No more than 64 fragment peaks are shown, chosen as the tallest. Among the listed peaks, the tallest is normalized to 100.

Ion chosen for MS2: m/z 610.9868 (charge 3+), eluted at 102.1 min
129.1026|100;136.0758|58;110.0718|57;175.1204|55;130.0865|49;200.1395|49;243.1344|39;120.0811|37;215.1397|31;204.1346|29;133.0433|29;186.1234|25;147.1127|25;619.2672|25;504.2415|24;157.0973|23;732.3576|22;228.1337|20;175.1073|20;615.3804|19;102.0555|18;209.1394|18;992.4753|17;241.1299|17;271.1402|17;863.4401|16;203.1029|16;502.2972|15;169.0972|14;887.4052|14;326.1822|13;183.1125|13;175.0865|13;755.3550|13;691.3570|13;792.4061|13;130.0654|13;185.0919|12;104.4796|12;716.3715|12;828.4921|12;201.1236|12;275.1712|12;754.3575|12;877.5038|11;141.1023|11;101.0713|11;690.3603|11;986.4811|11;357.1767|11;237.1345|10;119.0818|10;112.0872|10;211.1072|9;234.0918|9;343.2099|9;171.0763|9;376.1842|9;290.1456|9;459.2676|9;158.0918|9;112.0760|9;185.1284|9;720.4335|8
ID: IEVAKENTTIIDGAGDGK
Match confidence: highly likely
Runners-up: none found
Modifications: none | Molecular formula: C77H131N21O30 | Theoretical neutral mass: 1829.9371 Da | Error: +0.8 ppm | From protein: Chaperonin GroEL (groEL, Q7WNS4) | Position in protein: 323-340 | Taxon: Bordetella bronchiseptica | Stretches of unproven order: I1-E2, V3-I10, G13-A14, G15-D16
Interpreted peaks:
129.1026|100 = y1-H2O;136.0758|58 = unknown;110.0718|57 = unknown;175.1204|55 = unknown;130.0865|49 = y1-NH3;200.1395|49 = unknown;243.1344|39 = b2;120.0811|37 = unknown;215.1397|31 = a2;204.1346|29 = y2;133.0433|29 = unknown;186.1234|25 = y2-H2O;147.1127|25 = y1;619.2672|25 = y7;504.2415|24 = y6;157.0973|23 = unknown;732.3576|22 = y8;228.1337|20 = unknown;175.1073|20 = unknown;615.3804|19 = unknown;102.0555|18 = imm(E);209.1394|18 = unknown;992.4753|17 = unknown;241.1299|17 = unknown;271.1402|17 = unknown;863.4401|16 = unknown;203.1029|16 = unknown;502.2972|15 = unknown;169.0972|14 = unknown;887.4052|14 = unknown;326.1822|13 = unknown;183.1125|13 = unknown;175.0865|13 = unknown;755.3550|13 = unknown;691.3570|13 = unknown;792.4061|13 = unknown;130.0654|13 = unknown;185.0919|12 = unknown;104.4796|12 = unknown;716.3715|12 = unknown;828.4921|12 = unknown;201.1236|12 = unknown;275.1712|12 = unknown;754.3575|12 = unknown;877.5038|11 = unknown;141.1023|11 = unknown;101.0713|11 = unknown;690.3603|11 = unknown;986.4811|11 = unknown;357.1767|11 = unknown;237.1345|10 = unknown;119.0818|10 = unknown;112.0872|10 = unknown;211.1072|9 = unknown;234.0918|9 = unknown;343.2099|9 = unknown;171.0763|9 = unknown;376.1842|9 = y4;290.1456|9 = unknown;459.2676|9 = unknown;158.0918|9 = unknown;112.0760|9 = unknown;185.1284|9 = unknown;720.4335|8 = unknown

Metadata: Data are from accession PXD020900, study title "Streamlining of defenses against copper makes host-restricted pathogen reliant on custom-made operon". This sample is of Bordetella bronchiseptica origin. Sample conditions: material: cells; medium: Stainer-Scholte medium. Peptides were generated by digestion with trypsin. These spectra were measured on Q Exactive.